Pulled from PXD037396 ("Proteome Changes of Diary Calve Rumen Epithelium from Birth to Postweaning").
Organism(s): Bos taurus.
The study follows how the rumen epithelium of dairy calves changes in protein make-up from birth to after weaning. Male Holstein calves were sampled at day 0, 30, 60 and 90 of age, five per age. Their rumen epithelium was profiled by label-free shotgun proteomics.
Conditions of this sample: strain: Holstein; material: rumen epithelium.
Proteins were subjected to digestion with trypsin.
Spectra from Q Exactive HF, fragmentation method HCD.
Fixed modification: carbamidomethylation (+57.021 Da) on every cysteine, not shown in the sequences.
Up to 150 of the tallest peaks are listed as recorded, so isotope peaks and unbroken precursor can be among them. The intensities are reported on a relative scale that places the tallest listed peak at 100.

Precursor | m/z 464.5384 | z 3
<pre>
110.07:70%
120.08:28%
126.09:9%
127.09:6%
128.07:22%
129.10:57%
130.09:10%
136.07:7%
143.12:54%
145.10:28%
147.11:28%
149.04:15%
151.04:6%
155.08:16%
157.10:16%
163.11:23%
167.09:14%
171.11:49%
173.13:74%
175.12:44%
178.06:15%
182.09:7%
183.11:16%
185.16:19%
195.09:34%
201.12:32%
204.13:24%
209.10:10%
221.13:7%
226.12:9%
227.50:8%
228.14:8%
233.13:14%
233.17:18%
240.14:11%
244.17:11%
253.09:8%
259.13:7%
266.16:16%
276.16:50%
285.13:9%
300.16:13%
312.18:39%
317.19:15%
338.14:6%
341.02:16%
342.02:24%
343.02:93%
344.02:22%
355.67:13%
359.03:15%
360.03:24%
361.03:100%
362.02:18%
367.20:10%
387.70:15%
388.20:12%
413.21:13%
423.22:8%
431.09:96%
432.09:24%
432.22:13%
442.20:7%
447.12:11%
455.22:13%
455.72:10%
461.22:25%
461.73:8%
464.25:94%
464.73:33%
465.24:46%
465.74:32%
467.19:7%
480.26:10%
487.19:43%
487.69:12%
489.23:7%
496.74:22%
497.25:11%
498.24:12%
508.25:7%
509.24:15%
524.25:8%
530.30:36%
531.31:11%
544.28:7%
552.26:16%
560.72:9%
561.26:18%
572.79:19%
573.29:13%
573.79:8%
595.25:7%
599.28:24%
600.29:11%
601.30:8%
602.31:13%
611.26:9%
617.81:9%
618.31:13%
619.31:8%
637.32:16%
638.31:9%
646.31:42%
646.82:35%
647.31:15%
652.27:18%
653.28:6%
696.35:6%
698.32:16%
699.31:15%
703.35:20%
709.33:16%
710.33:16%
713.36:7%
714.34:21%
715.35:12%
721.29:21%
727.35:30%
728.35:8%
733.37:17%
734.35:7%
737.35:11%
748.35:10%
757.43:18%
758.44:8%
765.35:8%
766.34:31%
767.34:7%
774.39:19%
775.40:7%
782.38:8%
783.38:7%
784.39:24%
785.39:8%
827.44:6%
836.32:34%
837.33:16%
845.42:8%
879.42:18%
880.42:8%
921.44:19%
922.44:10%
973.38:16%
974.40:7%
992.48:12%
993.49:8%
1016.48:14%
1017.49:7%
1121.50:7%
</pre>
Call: VATFHDCEDAAR - 99%
PTMs: only the fixed ones
Elemental formula: C57H86N18O21S
Bonds covered: 9 of 11
From protein: Dolichol-phosphate mannosyltransferase subunit 3 (DPM3, Q3ZC71)
Protein's organism: Bos taurus
Order taken from the database: V1-A2
Peak labels: H immonium (110.07), F immonium (120.08), a2 (143.12), b2 (171.11), y1 (175.12), a3 (244.17), y3 (317.19), y4 (432.22), y8^2+ (487.19), y8^2+ isotope (487.69), y9^2+ (560.72), y5 (561.26), y10^2+ (611.26), y6 (721.29), y7 (836.32), y7 isotope (837.33), y8 (973.38)